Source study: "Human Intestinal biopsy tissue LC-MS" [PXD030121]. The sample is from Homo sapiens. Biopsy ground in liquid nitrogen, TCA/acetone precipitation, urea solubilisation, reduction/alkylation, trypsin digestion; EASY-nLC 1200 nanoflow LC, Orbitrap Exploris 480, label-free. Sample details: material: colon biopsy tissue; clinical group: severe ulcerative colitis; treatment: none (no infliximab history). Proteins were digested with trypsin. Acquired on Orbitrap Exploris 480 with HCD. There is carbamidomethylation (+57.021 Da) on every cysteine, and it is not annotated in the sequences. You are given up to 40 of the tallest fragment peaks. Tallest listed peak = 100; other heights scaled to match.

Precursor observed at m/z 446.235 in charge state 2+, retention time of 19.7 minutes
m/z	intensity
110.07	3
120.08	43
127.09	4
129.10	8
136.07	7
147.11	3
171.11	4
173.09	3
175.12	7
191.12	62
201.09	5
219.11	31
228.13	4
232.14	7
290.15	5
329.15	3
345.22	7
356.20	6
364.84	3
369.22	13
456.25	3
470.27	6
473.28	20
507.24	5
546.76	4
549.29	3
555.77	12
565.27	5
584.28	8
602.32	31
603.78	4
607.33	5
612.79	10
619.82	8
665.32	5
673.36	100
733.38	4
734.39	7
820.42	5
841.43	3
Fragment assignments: [(175.12, "y1 +R"), (232.14, "y2 +G"), (345.22, "y3 +L"), (473.28, "y4 +Q"), (602.32, "y5 +E"), (673.36, "y6 +A"), (820.42, "y7 +F"), (219.11, "b2 +AF"), (290.15, "b3 +A"), (456.25, "y4-NH3"), (191.12, "a2"), (173.09, "internal AE-CO"), (201.09, "internal AE"), (329.15, "internal AEQ"), (120.08, "imm(F)")]
Best match: AFAEQLGR - 99%
Mods: none | Theoretical neutral mass: 890.4610 Da | Explained intensity: 70% | Cleavages seen: 7 of 7 | Protein's organism: Homo sapiens | Observed mass: 890.455 Da | Residues the ladder does not order: none
Apparently also in the isolation window: LGGPGDSFHTPPR (3+), giving b2 171.11, b3 228.13, y3 369.22, y4 470.27, y5 607.33, y7 841.43